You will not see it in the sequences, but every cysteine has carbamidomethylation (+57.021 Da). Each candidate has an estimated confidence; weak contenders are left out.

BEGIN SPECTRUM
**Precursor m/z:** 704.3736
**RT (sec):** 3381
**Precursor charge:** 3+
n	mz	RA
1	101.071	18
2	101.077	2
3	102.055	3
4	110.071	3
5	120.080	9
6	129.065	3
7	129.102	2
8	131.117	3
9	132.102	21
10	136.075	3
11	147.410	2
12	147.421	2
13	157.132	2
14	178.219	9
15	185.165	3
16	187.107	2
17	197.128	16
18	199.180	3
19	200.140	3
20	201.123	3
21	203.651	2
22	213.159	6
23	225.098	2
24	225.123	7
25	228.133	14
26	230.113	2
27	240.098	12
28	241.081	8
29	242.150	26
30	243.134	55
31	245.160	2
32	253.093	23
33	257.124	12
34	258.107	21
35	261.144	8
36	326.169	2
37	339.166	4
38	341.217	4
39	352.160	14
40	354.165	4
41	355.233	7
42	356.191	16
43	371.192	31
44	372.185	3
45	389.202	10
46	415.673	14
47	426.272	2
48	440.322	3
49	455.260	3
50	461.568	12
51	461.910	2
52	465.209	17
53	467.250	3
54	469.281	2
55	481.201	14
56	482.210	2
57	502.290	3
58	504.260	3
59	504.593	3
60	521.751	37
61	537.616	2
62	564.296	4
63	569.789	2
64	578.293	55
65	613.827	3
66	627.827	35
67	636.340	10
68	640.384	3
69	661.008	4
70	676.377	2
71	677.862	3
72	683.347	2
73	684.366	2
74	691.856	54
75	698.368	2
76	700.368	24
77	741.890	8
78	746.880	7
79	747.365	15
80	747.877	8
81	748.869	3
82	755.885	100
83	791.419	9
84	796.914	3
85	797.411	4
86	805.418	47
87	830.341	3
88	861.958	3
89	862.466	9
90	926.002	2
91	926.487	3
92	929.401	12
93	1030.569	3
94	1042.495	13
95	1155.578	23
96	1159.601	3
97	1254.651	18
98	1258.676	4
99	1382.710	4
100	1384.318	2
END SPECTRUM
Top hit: DHVEPDHVLIVQQVLQEL (0.99)
Molecular formula: C94H151N25O30; Monoisotopic mass: 2110.1059 Da; Precursor error: -3.3 ppm; Cleavages seen: 14 of 17; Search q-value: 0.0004; Observed mass: 2110.099 Da; Peptide ends: one end was not made by the enzyme
Fragment matches: immonium Q (101.071); immonium E (102.055); immonium H (110.071); y1 (132.102); internal-VL-28 (185.165); internal-VQ-28 (200.140); internal-VL (213.159); a2 (225.098); internal-VQ (228.133); internal-QE-28 (230.113); internal-QE-18 (240.098); internal-LQ (242.150); y2-18 (243.134); b2 (253.093); internal-QQ (257.124); internal-QE (258.107); y2 (261.144); internal-VEP (326.169); internal-IVQ (341.217); b3 (352.160); internal-VQQ (356.191); y3-18 (371.192); y3 (389.202); b7^2 (415.673); internal-VQQV (455.260); b8^2 (465.209); internal-IVQQ (469.281); b4 (481.201); b4+i (482.210); y4 (502.290); b9^2 (521.751); b10^2 (578.293); b11^2 (627.827); b12-17^2 (683.347); b12^2 (691.856); precursor-18^3 (698.368); b13-18^2 (746.880); b13-17^2 (747.365); b13-17^2+i (747.877); b13^2 (755.885); b14-17^2 (796.914); b14-17^2+i (797.411); b14^2 (805.418); b7 (830.341); b15^2 (861.958); b9 (1042.495); b10 (1155.578); b11 (1254.651); b12 (1382.710)

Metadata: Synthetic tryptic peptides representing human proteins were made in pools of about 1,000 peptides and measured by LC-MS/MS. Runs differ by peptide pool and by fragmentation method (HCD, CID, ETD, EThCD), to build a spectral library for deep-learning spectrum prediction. Fragmentation was carried out by HCD, with Orbitrap Fusion ETD as the instrument. Material: synthetic peptides.